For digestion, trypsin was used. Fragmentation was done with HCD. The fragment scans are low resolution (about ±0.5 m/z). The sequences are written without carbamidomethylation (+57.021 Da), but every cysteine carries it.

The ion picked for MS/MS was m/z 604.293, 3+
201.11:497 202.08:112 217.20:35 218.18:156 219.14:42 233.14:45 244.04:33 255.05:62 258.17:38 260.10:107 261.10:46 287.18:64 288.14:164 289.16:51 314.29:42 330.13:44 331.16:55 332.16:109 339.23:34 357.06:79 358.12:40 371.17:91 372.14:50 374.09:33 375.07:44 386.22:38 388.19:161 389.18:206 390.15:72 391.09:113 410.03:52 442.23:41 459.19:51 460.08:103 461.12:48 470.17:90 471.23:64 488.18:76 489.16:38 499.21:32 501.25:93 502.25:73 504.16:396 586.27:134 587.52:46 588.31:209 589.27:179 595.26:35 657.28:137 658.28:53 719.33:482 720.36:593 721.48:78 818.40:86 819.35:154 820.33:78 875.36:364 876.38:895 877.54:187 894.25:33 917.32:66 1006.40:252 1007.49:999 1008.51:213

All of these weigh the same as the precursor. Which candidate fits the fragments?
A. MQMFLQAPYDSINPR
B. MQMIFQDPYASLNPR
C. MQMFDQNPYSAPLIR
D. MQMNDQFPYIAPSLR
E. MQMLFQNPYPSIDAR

MQMIFQDPYASLNPR, option B. Matched b and y ions stand at 5 for A, 11 for B, 7 for C, 7 for D and 6 for E.

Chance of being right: 0.99
Interpreted peaks: y2-NH3+ at 255.05, b2+ at 260.10, b3-NH3+ at 374.09, y3+ at 386.22, b3+ at 391.09, y8++ at 459.19, y4+ at 499.21, b4+ at 504.16, y5+ at 586.27, y6+ at 657.28, y6+ 13C at 658.28, b14++ at 819.35, b7+ at 894.25